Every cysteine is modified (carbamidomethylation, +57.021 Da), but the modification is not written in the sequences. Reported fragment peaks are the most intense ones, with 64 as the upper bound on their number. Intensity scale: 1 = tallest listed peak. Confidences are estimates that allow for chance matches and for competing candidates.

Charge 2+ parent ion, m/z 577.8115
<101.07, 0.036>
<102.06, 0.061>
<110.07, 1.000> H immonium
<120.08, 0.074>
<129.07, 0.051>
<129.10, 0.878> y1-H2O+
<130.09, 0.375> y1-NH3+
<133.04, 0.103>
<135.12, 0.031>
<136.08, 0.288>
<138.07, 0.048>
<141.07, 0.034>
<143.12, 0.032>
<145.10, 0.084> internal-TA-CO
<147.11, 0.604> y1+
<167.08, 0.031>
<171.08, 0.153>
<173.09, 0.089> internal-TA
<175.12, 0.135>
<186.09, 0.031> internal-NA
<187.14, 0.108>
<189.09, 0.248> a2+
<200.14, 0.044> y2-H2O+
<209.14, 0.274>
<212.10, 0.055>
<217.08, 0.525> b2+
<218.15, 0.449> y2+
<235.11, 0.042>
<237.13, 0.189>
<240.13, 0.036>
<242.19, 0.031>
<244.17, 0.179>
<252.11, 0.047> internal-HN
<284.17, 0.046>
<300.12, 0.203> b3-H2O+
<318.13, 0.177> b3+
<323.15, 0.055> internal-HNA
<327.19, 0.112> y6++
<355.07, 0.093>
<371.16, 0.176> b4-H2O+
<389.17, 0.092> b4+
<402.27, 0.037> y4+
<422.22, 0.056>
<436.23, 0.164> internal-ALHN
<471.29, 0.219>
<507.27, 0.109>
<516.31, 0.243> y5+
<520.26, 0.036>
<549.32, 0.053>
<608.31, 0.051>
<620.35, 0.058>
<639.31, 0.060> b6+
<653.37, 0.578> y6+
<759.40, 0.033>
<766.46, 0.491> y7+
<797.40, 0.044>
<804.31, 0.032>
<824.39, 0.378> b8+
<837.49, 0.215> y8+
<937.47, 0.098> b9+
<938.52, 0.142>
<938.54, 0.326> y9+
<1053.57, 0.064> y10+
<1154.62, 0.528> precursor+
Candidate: TDTALHNAIAK
Match probability: 99%
Lower-ranked matches: none in contention
PTMs: none | Molecular formula: C49H83N15O17 | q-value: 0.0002 | Source protein: Clathrin heavy chain (Tb10.70.0830, Q38B01) | Position in protein: 886-896 | Species: Trypanosoma brucei | Precursor neutral mass: 1153.608 Da

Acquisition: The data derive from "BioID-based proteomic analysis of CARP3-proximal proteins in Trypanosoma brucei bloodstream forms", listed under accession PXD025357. This sample is of Trypanosoma brucei origin. Sample conditions: material: cells; time: bloodstream form. Cleaved with trypsin. Instrument | Q Exactive. The peak lists were processed by MaxQuant, which moves fragments of known charge to their 1+ m/z.